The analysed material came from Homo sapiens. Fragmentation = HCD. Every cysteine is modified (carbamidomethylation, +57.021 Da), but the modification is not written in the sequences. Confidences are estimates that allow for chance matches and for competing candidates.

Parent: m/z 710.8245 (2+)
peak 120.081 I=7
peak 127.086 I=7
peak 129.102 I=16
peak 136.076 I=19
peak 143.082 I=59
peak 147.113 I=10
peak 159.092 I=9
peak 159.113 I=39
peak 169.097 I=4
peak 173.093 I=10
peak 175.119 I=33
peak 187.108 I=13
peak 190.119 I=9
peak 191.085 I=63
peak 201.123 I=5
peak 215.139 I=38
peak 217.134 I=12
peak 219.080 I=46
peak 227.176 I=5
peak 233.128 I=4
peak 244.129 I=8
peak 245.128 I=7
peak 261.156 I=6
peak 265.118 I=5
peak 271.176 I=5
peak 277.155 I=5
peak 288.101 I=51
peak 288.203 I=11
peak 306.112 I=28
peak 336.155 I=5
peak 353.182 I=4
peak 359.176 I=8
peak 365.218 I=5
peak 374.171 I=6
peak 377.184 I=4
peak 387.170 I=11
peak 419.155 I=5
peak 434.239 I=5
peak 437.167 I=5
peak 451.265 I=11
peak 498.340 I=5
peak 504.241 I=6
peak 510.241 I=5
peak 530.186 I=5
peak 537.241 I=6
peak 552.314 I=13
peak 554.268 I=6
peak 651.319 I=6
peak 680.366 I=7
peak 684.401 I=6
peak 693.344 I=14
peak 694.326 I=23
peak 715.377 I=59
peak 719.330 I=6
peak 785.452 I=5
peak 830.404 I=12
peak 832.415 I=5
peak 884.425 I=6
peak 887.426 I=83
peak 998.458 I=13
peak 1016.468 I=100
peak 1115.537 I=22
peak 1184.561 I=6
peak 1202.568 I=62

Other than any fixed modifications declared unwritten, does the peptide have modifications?
No, nothing to report.

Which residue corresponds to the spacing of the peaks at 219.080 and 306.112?
A gap of 87.032 fits serine (S), residue mass 87.032.

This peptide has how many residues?
Peptide length = 12 residues.

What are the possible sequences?
1. SMSVEGDYTYLR: confident, 99%

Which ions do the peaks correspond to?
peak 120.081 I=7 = n/a
peak 127.086 I=7 = n/a
peak 129.102 I=16 = n/a
peak 136.076 I=19 = imm. Y
peak 143.082 I=59 = n/a
peak 147.113 I=10 = n/a
peak 159.092 I=9 = n/a
peak 159.113 I=39 = int SV-28
peak 169.097 I=4 = int SV-18
peak 173.093 I=10 = n/a
peak 175.119 I=33 = y1
peak 187.108 I=13 = int SV
peak 190.119 I=9 = n/a
peak 191.085 I=63 = a2
peak 201.123 I=5 = n/a
peak 215.139 I=38 = n/a
peak 217.134 I=12 = n/a
peak 219.080 I=46 = b2
peak 227.176 I=5 = n/a
peak 233.128 I=4 = n/a
peak 244.129 I=8 = n/a
peak 245.128 I=7 = n/a
peak 261.156 I=6 = n/a
peak 265.118 I=5 = int YT
peak 271.176 I=5 = y2-17
peak 277.155 I=5 = int YL
peak 288.101 I=51 = b3-18
peak 288.203 I=11 = y2
peak 306.112 I=28 = b3
peak 336.155 I=5 = n/a
peak 353.182 I=4 = n/a
peak 359.176 I=8 = n/a
peak 365.218 I=5 = n/a
peak 374.171 I=6 = n/a
peak 377.184 I=4 = n/a
peak 387.170 I=11 = b4-18
peak 419.155 I=5 = n/a
peak 434.239 I=5 = y3-17
peak 437.167 I=5 = int GDYT
peak 451.265 I=11 = y3
peak 498.340 I=5 = n/a
peak 504.241 I=6 = n/a
peak 510.241 I=5 = n/a
peak 530.186 I=5 = n/a
peak 537.241 I=6 = n/a
peak 552.314 I=13 = y4
peak 554.268 I=6 = n/a
peak 651.319 I=6 = n/a
peak 680.366 I=7 = n/a
peak 684.401 I=6 = n/a
peak 693.344 I=14 = n/a
peak 694.326 I=23 = n/a
peak 715.377 I=59 = y5
peak 719.330 I=6 = n/a
peak 785.452 I=5 = n/a
peak 830.404 I=12 = y6
peak 832.415 I=5 = n/a
peak 884.425 I=6 = n/a
peak 887.426 I=83 = y7
peak 998.458 I=13 = y8-18
peak 1016.468 I=100 = y8
peak 1115.537 I=22 = y9
peak 1184.561 I=6 = y10-18
peak 1202.568 I=62 = y10

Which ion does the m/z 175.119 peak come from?
m/z 175.119: y1, the last residue (R), charge 1+.

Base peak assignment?
The peak at m/z 1016.468 is assigned to y8, which represents the last 8 residues (EGDYTYLR), charge 1+.